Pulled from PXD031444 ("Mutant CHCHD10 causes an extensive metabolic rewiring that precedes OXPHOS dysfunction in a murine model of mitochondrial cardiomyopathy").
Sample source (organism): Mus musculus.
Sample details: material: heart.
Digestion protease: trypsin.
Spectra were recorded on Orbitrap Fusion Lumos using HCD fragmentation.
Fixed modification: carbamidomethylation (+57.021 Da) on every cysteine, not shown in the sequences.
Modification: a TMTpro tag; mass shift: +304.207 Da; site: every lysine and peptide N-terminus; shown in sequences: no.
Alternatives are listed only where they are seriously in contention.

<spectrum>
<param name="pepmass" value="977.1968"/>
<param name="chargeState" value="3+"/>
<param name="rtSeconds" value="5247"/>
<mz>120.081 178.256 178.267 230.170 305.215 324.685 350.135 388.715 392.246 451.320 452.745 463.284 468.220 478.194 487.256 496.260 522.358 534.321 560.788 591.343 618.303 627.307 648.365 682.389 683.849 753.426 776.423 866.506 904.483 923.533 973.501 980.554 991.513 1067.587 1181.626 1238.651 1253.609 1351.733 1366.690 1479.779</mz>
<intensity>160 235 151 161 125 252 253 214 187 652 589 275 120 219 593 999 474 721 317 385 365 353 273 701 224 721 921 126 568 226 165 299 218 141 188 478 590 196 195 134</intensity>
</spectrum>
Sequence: SAAGGQQSFDLLVIGGGSGGLACAK (near certain)
Formula: C114[13C]14H211N31[15N]4O40S
Error: +2.1 ppm
Explained intensity: 68%
Backbone bonds with an ion: 22 of 24
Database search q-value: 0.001
From protein: Thioredoxin reductase 2, mitochondrial (Txnrd2, Q9JLT4)
Measured neutral mass: 2928.569 Da
Termini: one end was not made by the enzyme
Order not shown by the fragments: F9-D10
Peak assignments:
776.423: b6
534.321: b3
753.426: y4
682.389: y3
451.320: y1
1253.609: b10
904.483: b7
1238.651: y11
522.358: y2
591.343: b4
980.554: y7
463.284: b2
648.365: b5
350.135: int. SFD
923.533: y6
478.194: int. QSFD
991.513: b8
1351.733: y12
1366.690: b11
1181.626: y10
392.246: b1
973.501: b8-H2O
120.081: Imm-F
1067.587: y8
1479.779: b12
866.506: y5
305.215: cleaved tag